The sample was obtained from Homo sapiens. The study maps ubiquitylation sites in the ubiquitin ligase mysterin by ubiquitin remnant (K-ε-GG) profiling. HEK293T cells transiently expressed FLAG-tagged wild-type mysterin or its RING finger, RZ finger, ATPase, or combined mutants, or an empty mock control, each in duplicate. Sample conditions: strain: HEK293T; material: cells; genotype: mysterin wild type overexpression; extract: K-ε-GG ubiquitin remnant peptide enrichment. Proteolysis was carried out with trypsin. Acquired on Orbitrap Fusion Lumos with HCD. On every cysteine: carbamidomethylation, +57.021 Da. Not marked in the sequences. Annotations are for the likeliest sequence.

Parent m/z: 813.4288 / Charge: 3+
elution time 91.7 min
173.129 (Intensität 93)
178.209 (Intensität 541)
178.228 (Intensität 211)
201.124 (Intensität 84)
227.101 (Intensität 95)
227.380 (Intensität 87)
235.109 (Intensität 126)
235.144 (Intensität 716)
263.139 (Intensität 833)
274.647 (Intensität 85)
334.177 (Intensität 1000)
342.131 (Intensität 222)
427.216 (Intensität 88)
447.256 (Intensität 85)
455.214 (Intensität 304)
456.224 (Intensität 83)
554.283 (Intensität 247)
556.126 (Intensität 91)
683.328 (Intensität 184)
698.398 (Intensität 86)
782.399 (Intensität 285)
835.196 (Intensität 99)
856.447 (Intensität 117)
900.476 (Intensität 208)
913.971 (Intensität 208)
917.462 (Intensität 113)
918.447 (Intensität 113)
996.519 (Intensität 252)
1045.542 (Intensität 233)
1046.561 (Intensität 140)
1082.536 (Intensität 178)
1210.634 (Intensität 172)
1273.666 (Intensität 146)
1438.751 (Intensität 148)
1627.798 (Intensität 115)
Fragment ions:
235.144  a(2)
263.139  b(2)
334.177  b(3)
447.256  b(4)
900.476  b(8)
996.519  y(16)^2
Putative IDs:
* VYALQPLDHEELELLQFQPR | uncertain, 60%
Measured neutral mass: 2437.265 Da